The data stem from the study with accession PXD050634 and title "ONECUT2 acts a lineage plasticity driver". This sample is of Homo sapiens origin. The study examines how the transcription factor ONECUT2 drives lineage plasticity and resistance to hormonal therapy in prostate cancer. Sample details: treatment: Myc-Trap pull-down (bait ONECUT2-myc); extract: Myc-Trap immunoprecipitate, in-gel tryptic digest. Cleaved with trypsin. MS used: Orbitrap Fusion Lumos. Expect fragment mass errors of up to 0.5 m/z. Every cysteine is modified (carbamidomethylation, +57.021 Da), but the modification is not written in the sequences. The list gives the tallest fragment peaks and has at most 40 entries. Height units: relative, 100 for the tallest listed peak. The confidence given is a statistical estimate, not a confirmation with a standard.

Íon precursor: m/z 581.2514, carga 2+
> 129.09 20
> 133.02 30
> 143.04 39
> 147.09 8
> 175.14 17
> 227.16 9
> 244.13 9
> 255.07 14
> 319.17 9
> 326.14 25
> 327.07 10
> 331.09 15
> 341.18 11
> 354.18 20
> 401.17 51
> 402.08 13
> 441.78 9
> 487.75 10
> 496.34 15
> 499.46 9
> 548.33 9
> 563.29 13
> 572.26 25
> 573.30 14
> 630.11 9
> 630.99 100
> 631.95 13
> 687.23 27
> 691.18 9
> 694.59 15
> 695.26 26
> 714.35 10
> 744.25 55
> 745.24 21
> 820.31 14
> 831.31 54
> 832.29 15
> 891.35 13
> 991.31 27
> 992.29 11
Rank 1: GICSGGGGDPER
Certainty: high
Modifications: only the fixed ones | Calculated monoisotopic mass: 1160.4880 Da | Error: +0.2 ppm | Intensity explained: 48% | Bonds covered: 7 of 11 | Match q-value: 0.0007 | Source protein: Tumor necrosis factor receptor superfamily member 10B (TNFRSF10B, O14763) | Observed mass: 1160.488 Da
Interpreted peaks:
ion	m/z
y1 +R	175.14
y3 +PE	401.17
y6 +GGD	630.11
y7 +G	687.23
y8 +G	744.25
y9 +S	831.31
y10 +C	991.31
y10++	496.34
b3 +GIC	331.09
a2	143.04
parent-H2O++	572.26
y3 isotope	402.08
y8 isotope	745.24
y9 isotope	832.29
y10 isotope	992.29